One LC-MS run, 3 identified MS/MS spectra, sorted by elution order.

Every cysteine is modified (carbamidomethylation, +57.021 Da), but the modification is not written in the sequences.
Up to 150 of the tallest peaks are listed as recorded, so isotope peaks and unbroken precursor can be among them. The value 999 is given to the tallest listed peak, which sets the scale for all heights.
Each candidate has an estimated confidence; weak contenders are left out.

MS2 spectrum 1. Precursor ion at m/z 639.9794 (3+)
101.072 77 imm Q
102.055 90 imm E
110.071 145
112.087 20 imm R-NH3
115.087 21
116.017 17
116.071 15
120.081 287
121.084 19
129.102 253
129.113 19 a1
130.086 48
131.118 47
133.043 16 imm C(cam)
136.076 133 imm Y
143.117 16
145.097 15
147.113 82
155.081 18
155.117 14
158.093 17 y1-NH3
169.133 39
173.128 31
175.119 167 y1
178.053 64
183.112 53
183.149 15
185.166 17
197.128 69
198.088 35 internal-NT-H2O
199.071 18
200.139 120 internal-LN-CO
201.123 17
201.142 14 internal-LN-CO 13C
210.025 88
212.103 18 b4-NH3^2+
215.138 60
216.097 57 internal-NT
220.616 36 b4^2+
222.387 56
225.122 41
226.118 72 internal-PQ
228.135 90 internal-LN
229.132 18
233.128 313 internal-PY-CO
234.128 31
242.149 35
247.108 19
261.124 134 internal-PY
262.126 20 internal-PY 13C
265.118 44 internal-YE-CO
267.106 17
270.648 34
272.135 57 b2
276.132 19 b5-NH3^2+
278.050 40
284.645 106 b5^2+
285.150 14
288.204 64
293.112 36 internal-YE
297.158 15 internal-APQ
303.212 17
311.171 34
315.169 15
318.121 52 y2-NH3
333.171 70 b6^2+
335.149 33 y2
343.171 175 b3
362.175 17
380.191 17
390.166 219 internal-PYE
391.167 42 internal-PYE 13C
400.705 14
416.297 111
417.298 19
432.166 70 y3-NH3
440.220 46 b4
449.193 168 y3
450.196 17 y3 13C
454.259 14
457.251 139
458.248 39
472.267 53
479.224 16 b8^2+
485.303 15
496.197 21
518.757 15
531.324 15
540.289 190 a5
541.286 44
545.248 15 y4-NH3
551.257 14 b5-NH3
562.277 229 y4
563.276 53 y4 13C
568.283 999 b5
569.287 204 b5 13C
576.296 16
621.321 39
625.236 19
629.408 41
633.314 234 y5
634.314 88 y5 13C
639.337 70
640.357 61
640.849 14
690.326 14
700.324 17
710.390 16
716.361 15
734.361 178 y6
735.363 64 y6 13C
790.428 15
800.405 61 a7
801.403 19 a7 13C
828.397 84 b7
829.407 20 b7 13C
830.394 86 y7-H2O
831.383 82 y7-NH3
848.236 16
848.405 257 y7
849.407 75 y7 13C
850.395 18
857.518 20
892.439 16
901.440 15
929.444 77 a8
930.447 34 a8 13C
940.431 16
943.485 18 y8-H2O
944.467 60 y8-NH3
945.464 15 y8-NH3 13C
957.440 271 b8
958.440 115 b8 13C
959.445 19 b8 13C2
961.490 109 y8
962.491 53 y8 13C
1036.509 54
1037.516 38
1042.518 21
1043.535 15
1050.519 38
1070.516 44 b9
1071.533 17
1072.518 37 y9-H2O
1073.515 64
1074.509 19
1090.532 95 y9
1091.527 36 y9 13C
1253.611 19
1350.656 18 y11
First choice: RDAPQPYELNTAINCR [near certain, 99%]
Protein's organism: Homo sapiens

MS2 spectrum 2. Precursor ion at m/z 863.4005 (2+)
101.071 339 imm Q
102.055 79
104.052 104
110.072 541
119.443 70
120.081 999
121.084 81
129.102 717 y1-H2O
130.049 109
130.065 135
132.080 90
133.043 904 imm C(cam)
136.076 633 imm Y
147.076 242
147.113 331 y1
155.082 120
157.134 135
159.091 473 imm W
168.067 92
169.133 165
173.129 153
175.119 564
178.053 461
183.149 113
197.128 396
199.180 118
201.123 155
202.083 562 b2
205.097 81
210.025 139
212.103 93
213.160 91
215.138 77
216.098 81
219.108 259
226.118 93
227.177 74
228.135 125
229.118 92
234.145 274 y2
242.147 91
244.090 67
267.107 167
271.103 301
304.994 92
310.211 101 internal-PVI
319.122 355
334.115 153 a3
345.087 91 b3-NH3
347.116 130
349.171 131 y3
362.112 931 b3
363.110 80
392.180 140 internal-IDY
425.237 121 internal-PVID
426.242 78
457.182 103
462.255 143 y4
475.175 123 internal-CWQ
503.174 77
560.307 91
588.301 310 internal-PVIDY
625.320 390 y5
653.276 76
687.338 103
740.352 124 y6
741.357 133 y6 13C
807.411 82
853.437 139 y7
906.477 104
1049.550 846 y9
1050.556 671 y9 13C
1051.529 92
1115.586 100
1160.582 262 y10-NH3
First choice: SNCWQPVIDYIDSK as its M+1 isotope [very likely, 90%]
Protein's organism: Homo sapiens

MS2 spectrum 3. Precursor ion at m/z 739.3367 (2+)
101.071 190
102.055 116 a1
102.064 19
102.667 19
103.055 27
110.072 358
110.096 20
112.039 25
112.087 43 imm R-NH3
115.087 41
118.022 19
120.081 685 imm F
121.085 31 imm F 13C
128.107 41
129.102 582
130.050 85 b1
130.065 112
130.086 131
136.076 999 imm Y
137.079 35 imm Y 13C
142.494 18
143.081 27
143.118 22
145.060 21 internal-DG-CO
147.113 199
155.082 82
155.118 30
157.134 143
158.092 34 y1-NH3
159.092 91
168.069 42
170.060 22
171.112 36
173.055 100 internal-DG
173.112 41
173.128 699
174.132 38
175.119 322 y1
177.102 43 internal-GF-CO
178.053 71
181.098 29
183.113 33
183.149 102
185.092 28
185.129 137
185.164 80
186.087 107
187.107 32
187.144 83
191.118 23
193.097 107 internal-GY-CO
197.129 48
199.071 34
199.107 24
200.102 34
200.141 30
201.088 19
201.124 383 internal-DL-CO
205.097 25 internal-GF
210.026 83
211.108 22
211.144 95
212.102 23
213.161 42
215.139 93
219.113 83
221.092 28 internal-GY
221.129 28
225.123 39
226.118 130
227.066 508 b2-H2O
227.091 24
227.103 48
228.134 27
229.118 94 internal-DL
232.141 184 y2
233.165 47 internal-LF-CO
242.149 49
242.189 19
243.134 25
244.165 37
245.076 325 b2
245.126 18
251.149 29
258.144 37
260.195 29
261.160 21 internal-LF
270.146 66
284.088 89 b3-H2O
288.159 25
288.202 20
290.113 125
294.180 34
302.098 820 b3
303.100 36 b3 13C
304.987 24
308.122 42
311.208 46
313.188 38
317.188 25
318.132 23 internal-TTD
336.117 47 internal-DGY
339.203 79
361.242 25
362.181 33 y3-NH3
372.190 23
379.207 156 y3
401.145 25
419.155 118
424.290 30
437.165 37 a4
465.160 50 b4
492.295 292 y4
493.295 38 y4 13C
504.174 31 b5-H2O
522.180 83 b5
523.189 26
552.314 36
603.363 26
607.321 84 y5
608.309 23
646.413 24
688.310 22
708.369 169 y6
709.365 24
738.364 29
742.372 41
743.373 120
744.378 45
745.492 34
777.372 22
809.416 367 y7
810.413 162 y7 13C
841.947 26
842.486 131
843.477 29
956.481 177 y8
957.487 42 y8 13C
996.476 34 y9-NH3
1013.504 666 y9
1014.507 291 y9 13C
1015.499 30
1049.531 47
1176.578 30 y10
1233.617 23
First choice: (ac)-SDGYGFTTDLFGR [near certain, 99%]
Protein's organism: Homo sapiens

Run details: Species sampled: Homo sapiens. Fragmentation technique: HCD.